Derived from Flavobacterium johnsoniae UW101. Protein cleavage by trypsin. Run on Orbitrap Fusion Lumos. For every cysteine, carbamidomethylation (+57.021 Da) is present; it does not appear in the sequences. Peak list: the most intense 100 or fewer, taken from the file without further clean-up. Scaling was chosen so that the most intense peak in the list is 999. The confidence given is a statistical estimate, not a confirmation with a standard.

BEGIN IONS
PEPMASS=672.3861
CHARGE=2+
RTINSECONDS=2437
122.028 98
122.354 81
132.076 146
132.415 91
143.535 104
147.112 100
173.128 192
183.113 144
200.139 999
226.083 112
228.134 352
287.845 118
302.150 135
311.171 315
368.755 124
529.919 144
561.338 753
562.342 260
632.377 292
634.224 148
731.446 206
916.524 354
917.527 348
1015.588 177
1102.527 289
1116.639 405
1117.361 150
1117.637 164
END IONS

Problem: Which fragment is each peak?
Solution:
ion	m/z
y1 +K	147.112
y5	561.338
y6 +A	632.377
y7 +V	731.446
y9 +NA	916.524
y10 +V	1015.588
y11 +T	1116.639
b2 +NI	228.134
b3-H2O	311.171
a2	200.139
PGF internal	302.150
y5 M+1	562.342
y9 M+1	917.527
y11 M+1	1117.637

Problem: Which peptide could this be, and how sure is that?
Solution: NITVNAVAPGFIK
Match confidence: 99%

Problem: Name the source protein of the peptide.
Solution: Short-chain dehydrogenase/reductase SDR (Fjoh_1107, A5FKY1), residues 176 to 188.

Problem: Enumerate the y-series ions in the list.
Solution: y1, y5, y6, y7, y9, y10 and y11.